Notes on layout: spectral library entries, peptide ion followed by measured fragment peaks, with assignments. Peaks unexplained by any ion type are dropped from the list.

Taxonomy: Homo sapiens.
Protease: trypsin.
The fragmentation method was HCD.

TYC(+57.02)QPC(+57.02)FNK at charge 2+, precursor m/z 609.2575
84.045 6 imm Q-NH3
84.082 8 imm K-NH3
101.072 10 imm Q
120.081 4 imm F
129.103 13 y1-H2O
130.086 3 y1-NH3
133.043 28 imm C(cam)
136.076 20 imm Y
147.113 6 y1
237.124 100 a2
244.130 1 y2-NH3
261.156 8 y2
265.118 13 b2
405.160 5 int. PC(+57.02)F
408.227 8 y3
425.150 4 b3
468.689 3 y7-NH3^2+
477.202 3 y7^2+
519.203 6 int. PC(+57.02)FN
568.253 4 y4
648.280 4 y5-NH3
665.308 65 y5
776.341 13 y6-NH3
793.370 2 y6
936.374 5 y7-NH3
953.396 27 y7
Est. probability: 0.99